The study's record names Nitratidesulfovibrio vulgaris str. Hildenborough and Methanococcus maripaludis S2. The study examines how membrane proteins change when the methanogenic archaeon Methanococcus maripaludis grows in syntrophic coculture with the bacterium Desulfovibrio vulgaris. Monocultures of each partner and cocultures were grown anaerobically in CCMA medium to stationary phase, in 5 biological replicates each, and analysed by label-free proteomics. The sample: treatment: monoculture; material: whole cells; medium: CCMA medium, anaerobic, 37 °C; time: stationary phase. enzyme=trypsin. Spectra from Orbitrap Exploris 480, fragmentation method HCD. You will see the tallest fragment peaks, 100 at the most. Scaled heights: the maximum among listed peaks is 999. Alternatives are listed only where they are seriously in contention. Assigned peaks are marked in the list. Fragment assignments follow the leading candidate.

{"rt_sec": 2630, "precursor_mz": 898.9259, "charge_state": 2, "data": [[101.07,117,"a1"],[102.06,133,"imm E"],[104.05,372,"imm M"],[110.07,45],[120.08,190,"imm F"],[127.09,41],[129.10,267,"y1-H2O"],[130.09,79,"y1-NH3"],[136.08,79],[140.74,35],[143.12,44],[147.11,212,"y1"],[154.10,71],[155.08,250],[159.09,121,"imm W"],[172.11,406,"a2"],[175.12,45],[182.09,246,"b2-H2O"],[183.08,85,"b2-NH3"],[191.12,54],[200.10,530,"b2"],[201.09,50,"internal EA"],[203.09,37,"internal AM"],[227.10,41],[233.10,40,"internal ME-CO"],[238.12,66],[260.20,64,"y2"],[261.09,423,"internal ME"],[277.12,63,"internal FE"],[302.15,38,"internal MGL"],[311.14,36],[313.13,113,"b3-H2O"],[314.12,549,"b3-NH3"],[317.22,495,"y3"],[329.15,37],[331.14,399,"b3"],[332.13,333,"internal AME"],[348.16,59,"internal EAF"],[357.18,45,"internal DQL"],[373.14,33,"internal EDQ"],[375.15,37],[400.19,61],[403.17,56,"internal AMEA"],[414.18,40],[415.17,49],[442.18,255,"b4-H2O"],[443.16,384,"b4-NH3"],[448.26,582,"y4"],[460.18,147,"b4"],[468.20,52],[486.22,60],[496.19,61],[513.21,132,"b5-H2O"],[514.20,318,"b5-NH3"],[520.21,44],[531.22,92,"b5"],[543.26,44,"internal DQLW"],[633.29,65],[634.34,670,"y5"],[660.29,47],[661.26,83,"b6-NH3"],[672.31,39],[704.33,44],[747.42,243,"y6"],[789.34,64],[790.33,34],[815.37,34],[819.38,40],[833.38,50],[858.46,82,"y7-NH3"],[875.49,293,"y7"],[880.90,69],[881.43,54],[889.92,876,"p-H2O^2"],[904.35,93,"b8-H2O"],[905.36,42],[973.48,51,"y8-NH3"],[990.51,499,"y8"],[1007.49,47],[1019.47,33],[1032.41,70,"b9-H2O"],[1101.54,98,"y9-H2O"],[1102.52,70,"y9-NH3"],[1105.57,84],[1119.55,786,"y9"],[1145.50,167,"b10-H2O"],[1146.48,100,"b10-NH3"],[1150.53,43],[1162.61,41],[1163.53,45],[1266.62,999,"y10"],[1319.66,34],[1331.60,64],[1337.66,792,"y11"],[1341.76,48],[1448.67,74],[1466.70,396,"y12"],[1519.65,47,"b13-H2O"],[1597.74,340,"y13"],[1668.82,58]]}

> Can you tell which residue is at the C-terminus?
K, that is, lysine.

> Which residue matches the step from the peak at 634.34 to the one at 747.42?
The observed gap, 113.08, agrees with the residue mass of leucine or isoleucine (L/I), 113.08.

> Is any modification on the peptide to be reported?
Modifications to report: none.

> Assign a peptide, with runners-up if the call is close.
1) QAMEAFEDQLWMGLK, 99%

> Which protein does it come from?
Threonine--tRNA ligase (thrS, Q6M057, Methanococcus maripaludis), residues 351 to 365.

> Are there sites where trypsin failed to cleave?
None.

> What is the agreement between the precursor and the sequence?
Using the theoretical m/z of 898.9209, one obtains an error of +5.5 ppm.

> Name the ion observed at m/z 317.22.
m/z 317.22 is y3: the last 3 residues (GLK), charge 1+.